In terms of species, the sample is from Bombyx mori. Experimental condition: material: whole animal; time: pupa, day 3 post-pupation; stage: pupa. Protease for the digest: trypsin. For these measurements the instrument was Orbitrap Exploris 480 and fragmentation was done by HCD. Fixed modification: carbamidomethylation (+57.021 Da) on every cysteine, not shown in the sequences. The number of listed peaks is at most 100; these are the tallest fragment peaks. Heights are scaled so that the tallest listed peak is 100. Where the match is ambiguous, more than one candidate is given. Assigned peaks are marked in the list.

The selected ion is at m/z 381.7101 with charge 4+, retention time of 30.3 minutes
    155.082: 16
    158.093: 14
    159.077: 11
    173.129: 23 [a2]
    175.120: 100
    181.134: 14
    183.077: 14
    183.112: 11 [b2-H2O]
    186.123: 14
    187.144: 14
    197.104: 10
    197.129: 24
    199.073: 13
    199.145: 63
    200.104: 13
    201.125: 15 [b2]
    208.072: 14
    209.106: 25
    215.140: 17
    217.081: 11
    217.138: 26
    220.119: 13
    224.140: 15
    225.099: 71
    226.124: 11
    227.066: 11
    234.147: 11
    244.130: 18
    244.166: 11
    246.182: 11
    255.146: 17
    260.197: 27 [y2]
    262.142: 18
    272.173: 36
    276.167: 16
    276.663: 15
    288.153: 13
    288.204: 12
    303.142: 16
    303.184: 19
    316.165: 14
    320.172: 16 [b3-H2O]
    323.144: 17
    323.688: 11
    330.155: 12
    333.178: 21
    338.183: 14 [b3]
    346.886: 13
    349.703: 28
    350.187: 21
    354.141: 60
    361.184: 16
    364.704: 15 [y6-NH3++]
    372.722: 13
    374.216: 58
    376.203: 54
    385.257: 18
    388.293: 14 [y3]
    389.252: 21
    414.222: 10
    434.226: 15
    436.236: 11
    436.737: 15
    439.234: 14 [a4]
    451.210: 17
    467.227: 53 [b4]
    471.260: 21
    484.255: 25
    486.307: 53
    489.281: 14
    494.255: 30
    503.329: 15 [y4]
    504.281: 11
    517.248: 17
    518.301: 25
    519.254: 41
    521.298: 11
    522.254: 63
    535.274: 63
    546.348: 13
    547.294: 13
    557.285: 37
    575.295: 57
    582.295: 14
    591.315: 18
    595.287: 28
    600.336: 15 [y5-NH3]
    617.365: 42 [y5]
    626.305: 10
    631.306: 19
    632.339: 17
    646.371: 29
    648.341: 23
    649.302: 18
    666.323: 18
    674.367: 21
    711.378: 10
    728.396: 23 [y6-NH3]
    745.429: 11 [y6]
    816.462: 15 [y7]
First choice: ISHELQAQNDKIK
ID confidence: very likely, 90%
PTMs: none
Precursor error: +0.6 ppm
Explained intensity: 14%
Protein's organism: Bombyx mori
Observed mass: 1522.811 Da